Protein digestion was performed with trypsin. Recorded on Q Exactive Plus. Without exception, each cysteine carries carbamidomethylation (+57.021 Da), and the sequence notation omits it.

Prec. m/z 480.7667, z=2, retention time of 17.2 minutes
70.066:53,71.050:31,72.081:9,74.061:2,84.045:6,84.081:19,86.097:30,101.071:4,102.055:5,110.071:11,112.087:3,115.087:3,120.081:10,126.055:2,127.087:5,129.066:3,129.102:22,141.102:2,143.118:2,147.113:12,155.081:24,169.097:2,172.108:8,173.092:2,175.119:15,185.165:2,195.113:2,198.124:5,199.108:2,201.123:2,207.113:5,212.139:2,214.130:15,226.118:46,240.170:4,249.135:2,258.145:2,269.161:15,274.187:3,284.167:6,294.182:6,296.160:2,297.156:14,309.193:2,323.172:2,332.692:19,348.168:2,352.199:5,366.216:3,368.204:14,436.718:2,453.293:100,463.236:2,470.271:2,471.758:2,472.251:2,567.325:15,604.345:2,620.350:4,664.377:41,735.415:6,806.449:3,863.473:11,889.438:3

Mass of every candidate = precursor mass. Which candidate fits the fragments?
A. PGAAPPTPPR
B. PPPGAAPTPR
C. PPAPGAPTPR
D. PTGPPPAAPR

A = PGAAPPTPPR. How many b and y ions match? 12 for A, 4 for B, 4 for C and 3 for D.

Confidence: very strong
Peak annotations: 70.066: imm P, 74.061: imm T, 101.071: internal GA-CO, 112.087: imm R-NH3, 127.087: a2, 129.066: internal GA, 141.102: internal AP-CO, 155.081: b2, 169.097: internal AP, 175.119: y1, 195.113: internal PP, 198.124: a3, 199.108: internal PT, 226.118: b3, 269.161: a4, 284.167: y5++, 296.160: internal PPT, 297.156: b4, 332.692: y6++, 352.199: y3-NH3, 470.271: y4, 471.758: prec-H2O++, 472.251: prec-NH3++, 567.325: y5, 664.377: y6, 735.415: y7, 806.449: y8, 863.473: y9